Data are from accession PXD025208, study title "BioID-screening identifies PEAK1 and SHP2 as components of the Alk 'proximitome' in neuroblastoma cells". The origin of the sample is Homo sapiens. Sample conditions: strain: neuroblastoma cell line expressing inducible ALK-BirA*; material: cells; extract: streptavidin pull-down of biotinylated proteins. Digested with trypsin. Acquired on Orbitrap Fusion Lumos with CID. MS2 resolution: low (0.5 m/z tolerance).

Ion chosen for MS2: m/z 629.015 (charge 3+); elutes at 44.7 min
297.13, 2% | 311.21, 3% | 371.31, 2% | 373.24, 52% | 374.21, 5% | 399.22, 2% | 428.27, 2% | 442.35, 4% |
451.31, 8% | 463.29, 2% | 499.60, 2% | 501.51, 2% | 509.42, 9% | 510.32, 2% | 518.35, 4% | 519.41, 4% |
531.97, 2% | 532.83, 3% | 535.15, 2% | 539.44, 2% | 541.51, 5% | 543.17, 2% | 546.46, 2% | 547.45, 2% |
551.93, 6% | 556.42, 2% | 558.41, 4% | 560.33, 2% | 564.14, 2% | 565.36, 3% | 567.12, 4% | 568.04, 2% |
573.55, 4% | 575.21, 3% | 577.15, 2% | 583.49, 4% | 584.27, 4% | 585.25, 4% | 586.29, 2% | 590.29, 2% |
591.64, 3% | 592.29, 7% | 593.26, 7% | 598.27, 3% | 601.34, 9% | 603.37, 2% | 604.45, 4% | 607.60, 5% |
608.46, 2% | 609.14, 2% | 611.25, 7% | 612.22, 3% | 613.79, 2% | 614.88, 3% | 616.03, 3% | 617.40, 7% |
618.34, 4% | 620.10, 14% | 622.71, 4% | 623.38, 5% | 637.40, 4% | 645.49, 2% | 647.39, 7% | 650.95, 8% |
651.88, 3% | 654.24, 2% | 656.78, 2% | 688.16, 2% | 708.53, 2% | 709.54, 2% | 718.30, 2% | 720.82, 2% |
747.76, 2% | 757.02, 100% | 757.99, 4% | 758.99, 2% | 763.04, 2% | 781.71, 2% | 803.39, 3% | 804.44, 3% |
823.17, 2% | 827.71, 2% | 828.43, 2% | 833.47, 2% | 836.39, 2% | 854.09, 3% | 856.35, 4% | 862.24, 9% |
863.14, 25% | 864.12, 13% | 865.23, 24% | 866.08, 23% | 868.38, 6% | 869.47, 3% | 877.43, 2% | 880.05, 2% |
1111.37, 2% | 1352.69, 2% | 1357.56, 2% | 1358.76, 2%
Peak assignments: 373.24 -> y3 +PTR, 509.42 -> y6++ +K[+304.2071]PD, 647.39 -> y8++ +FE, 592.29 -> b3 +[+304.2071]-SAE, 868.38 -> b5 +FE, 650.95 -> b6++ +K[+304.2071], 757.02 -> b8++ +PD, 374.21 -> y3 iso1, 869.47 -> b5 iso1
Likeliest peptide: [+304.2071]-SAEFEK[+304.2071]PDPTR
How sure: 99%
Formula: C71[13C]14H135N17[15N]4O26
Calculated monoisotopic mass: 1884.0238 Da
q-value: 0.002
Protein match: Zinc finger CCHC domain-containing protein 17 (ZCCHC17, Q9NP64)
Position in protein: 170-180
Protein's organism: Homo sapiens
Neutral mass: 1884.023 Da